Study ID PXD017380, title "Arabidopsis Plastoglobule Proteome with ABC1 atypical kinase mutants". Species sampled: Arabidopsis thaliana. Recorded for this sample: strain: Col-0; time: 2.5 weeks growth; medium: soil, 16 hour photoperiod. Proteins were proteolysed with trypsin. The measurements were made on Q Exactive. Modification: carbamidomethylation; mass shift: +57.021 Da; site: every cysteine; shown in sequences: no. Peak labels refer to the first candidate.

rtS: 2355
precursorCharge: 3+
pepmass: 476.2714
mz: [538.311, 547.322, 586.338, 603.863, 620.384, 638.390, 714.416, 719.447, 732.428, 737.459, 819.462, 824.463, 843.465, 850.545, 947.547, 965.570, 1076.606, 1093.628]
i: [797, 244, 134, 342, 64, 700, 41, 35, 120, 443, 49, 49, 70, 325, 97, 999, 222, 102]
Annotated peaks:
638.390: y5
737.459: y6
850.545: y7
965.570: y8
1093.628: y9
547.322: y9 2+
603.863: y10 2+
620.384: y5-H2O
719.447: y6-H2O
1076.606: y9-NH3
538.311: y9-H2O 2+
Candidate: GYLQDLVYKLSK (very high, 99%)
Mods: none; Chemical formula: C67H107N15O19; Calculated mass: 1425.7868 Da; Share of listed intensity explained: 88%; Bond coverage: 6 of 11; Measured neutral mass: 1425.792 Da; Order not shown by the fragments: G1-Y2, Y8-K12